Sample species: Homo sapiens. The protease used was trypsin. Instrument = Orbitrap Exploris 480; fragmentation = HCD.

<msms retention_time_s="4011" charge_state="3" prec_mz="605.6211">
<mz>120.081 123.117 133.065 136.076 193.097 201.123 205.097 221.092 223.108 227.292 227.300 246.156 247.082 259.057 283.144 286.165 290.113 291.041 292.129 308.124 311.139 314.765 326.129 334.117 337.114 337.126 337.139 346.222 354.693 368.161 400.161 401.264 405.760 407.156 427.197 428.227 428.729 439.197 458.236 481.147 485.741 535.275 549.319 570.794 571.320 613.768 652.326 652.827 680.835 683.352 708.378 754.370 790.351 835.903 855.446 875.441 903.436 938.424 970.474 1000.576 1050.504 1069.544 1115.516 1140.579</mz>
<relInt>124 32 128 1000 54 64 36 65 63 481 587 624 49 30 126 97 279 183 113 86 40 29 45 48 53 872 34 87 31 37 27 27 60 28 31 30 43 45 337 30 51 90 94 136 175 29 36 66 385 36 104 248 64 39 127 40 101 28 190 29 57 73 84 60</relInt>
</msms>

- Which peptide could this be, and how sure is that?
  GSYFGYAVDFHIPDAR
Match confidence: 99%
Also possible: none in contention

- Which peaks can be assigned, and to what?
  120.081,imm. F
136.076,imm. Y
193.097,internal-GY-28
205.097,internal-FG
221.092,internal-GY
246.156,y(2)
283.144,internal-YF-28
286.165,y(5)^2+
290.113,b(3)-18
292.129,internal-GYA
308.124,b(3)
311.139,internal-YF
354.693,y(6)^2+
368.161,internal-YFG
400.161,internal-DFH
428.227,y(7)^2+
439.197,internal-FGYA
458.236,y(4)
485.741,y(8)^2+
535.275,y(9)^2+
570.794,y(10)^2+
571.320,y(5)
613.768,b(11)-18^2+
652.326,y(11)^2+
680.835,y(12)^2+
708.378,y(6)
754.370,y(13)^2+
835.903,y(14)^2+
855.446,y(7)
970.474,y(8)
1069.544,y(9)
1140.579,y(10)

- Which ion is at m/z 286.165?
  The peak at m/z 286.165 belongs to y(5)^2+, i.e. the last 5 residues (IPDAR), charge 2+.